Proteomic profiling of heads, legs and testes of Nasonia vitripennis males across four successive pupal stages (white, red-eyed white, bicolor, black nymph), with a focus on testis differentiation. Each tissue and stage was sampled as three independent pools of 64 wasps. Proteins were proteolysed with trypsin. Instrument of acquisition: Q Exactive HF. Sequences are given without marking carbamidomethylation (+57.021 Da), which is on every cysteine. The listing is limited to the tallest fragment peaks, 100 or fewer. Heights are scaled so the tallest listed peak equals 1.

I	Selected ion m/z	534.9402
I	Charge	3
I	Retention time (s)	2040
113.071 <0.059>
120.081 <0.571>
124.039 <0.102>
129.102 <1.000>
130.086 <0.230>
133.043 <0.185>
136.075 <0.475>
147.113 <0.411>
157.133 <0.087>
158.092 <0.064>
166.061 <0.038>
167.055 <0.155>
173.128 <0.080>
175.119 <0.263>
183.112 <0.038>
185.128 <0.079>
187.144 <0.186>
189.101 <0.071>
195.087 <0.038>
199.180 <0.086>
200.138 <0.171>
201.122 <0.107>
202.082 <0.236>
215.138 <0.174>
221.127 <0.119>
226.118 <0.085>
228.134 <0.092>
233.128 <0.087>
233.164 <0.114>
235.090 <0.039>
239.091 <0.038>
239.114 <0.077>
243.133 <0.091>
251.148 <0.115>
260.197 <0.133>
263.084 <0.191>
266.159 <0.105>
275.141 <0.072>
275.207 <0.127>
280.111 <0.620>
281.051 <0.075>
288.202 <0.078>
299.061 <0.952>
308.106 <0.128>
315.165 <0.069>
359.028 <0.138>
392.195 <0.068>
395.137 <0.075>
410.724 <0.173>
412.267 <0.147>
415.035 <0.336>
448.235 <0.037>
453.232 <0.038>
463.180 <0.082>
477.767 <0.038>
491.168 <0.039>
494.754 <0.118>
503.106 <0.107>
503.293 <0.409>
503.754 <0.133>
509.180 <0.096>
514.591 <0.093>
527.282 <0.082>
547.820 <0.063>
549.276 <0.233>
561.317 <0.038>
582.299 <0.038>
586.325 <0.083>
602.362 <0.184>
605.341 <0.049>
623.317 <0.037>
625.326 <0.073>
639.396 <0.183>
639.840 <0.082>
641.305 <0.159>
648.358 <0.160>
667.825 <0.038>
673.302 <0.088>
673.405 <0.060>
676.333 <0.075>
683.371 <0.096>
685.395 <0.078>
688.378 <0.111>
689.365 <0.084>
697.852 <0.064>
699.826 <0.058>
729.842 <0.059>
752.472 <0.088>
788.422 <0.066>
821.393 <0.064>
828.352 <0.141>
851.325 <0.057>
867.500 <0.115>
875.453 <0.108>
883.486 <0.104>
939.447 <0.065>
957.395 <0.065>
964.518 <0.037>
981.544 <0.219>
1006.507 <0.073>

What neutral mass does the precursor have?
1601.799 Da, found by subtracting 1.00728 from the m/z and multiplying the difference by 3.

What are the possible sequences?
1. CFSNINDLNIHKK [secure, 99%]

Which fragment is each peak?
ion	m/z
y1+	147.113
y2+	275.207
y3+	412.267
y5+	639.396
y6+	752.472
y7+	867.500
y8+	981.544
y9++	547.820
y11++	648.358
b2+	308.106
b3+	395.137
b4+	509.180
b7+	851.325
y1-H2O+	129.102
y1-NH3+	130.086
y8-NH3+	964.518
y11-NH3++	639.840
b4-H2O+	491.168
a1+	133.043
a2+	280.111
internal SNI	315.165
immonium F	120.081

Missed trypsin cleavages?
Cleavage did not occur after K12; the total is 1.

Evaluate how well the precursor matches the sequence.
The calculated m/z comes out at 534.9401, for an error of +0.2 ppm.